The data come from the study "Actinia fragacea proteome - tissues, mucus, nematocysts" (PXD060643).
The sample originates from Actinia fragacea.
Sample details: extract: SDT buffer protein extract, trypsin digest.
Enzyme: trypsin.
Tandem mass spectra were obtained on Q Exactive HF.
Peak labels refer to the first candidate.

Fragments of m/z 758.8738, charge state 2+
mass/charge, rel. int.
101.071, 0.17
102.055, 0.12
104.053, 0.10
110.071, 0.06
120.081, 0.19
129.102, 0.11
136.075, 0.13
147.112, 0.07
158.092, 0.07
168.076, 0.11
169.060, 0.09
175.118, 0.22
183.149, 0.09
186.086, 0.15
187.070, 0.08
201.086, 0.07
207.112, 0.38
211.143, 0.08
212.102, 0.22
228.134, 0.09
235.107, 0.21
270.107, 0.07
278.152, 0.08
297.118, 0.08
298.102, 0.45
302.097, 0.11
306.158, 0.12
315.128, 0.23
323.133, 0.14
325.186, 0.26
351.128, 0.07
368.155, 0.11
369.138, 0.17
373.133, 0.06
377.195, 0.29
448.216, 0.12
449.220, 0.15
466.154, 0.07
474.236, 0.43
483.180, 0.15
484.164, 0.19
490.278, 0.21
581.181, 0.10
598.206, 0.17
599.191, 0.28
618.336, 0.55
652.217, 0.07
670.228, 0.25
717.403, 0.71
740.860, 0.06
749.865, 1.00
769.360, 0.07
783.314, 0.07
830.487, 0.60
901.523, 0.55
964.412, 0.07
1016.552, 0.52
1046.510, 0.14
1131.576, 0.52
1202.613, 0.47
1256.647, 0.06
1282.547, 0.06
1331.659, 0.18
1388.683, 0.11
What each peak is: p-H2O++ at 749.865, y6 at 717.403, y7 at 830.487, y8 at 901.523, y5 at 618.336, y9 at 1016.552, y10 at 1131.576, y11 at 1202.613, b3-NH3 at 298.102, y3 at 377.195, b6-NH3 at 599.191, b7-NH3 at 670.228, b3 at 315.128, y1 at 175.118, y4 at 490.278, b5-NH3 at 484.164, y12 at 1331.659, a1 at 101.071, b4-NH3 at 369.138, b6-H2O at 598.206, b5-H2O at 483.180, b2 at 186.086, imm(E) at 102.055, y2 at 306.158, b4-H2O at 368.155, y13 at 1388.683, int(ADD) at 302.097, b2-H2O at 168.076, imm(M) at 104.053, int(VQ) at 228.134, b2-NH3 at 169.060, int(GE) at 187.070, b3-H2O at 297.118, a2 at 158.092, int(EA) at 201.086, b8-NH3 at 783.314, int(GEAD) at 373.133
Suggested sequence: QGEADDALVQIAMR [confident]
Explained intensity: 73% | Bond coverage: 13 of 13 | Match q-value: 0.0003 | Protein match: 40S ribosomal protein S21 (LOC116293629, A0A6P8HPF4) | Neutral mass: 1515.733 Da | Order not fixed by the main ion series: none